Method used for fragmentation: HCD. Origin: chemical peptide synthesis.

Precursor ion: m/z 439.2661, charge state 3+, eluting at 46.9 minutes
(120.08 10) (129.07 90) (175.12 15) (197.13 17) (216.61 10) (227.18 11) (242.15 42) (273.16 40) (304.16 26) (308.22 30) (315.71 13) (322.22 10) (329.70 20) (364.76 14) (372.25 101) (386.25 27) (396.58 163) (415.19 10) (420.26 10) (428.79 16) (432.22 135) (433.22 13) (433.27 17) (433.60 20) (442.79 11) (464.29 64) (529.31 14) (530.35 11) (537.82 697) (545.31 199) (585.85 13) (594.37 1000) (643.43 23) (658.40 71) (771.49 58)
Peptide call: GALFRLLLQER [almost certain]
Formula: C60H102N18O15; Mass error: -0.6 ppm; Explained intensity: 92%; Backbone bonds with an ion: 9 of 10; Precursor neutral mass: 1314.776 Da; Order not fixed by the main ion series: R5-L6
Annotated peaks:
175.12 y1
304.16 y2
432.22 y3
216.61 y3++
545.31 y4
273.16 y4++
464.29 y7++
537.82 y8++
594.37 y9++
396.58 y9+++
420.26 y10+++
129.07 b2
242.15 b3
658.40 b6
329.70 b6++
771.49 b7
386.25 b7++
442.79 b8++
415.19 y3-NH3
529.31 y8-NH3++
585.85 y9-NH3++
433.27 p-H2O+++
227.18 int LL
530.35 int LFRL
120.08 imm. F
433.60 p-H2O+++ isotope